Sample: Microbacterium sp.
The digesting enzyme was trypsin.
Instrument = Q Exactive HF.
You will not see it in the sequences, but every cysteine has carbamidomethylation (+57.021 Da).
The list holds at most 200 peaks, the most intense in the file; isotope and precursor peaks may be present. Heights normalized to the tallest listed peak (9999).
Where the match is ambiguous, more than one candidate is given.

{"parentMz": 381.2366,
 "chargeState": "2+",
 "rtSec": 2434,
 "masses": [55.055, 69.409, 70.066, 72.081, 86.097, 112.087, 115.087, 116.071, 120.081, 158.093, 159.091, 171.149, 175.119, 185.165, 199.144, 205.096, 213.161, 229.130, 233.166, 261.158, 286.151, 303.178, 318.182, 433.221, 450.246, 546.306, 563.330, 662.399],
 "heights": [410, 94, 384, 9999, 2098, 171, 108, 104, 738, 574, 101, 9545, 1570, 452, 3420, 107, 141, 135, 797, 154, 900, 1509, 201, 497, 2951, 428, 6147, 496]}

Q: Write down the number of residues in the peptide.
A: It contains 7 residues.

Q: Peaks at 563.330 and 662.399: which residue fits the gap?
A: gap=99.069; residue=valine (V); residue mass=99.068

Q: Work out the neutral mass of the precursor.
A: A neutral mass of 760.459 Da follows from (m/z − 1.00728) × 2.

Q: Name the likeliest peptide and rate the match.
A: VVLFGAR
Assignment confidence: very strong

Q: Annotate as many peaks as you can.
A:
72.08  imm(V)
86.10  imm(L/I)
112.09  imm(R-NH3)
120.08  imm(F)
158.09  y1-NH3
171.15  a2
175.12  y1
185.17  internal-VL-CO
199.14  b2
205.10  internal-FG
213.16  internal-VL
229.13  y2-NH3
233.17  internal-LF-CO
261.16  internal-LF
286.15  y3-NH3
303.18  y3
318.18  internal-LFG
433.22  y4-NH3
450.25  y4
546.31  y5-NH3
563.33  y5
662.40  y6